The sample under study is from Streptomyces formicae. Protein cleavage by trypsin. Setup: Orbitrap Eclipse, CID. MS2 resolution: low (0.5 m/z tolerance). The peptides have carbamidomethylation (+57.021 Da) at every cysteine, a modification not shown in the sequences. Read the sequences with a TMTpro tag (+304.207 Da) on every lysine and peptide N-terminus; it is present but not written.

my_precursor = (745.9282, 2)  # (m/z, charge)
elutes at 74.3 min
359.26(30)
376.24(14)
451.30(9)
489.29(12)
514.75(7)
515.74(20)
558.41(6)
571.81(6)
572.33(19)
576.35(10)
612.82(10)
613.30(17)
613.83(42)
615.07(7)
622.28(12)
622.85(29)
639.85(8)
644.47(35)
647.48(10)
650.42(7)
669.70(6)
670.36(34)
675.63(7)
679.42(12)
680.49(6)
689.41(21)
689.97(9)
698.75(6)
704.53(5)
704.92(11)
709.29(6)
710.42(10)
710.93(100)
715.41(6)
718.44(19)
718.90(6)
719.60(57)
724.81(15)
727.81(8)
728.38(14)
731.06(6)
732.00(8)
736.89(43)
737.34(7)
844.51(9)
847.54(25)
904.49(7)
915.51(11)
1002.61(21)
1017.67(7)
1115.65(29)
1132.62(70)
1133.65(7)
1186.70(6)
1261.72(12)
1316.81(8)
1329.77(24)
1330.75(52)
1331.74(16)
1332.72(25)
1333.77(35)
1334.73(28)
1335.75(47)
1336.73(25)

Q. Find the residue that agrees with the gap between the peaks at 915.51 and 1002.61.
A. Peak-to-peak difference 87.10; matches serine (S), residue mass 87.03.

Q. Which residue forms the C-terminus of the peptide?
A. R = arginine.

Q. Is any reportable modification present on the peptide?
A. No, there is none to report.

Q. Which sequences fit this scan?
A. ALSAAEGLDLAR (firm, 99%)

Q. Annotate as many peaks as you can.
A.
  359.26 y3
  644.47 y6
  844.51 y8
  915.51 y9
  1002.61 y10
  1115.65 y11
  376.24 b1
  489.29 b2
  576.35 b3
  647.48 b4
  718.44 b5
  847.54 b6
  904.49 b7
  1017.67 b8
  1132.62 b9
  1316.81 b11
  558.41 b3-H2O
  736.89 precursor-H2O++
  1133.65 b9 isotope

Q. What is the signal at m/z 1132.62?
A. The peak at m/z 1132.62 is assigned to b9, which represents the first 9 residues (ALSAAEGLD), charge 1+.

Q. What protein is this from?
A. Phosphoserine phosphatase (KY5_4537c, A0A291QDM8), residues 230 to 241.

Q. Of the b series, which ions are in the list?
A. b1, b2, b3, b4, b5, b6, b7, b8, b9 and b11.

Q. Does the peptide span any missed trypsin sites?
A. The peptide contains none.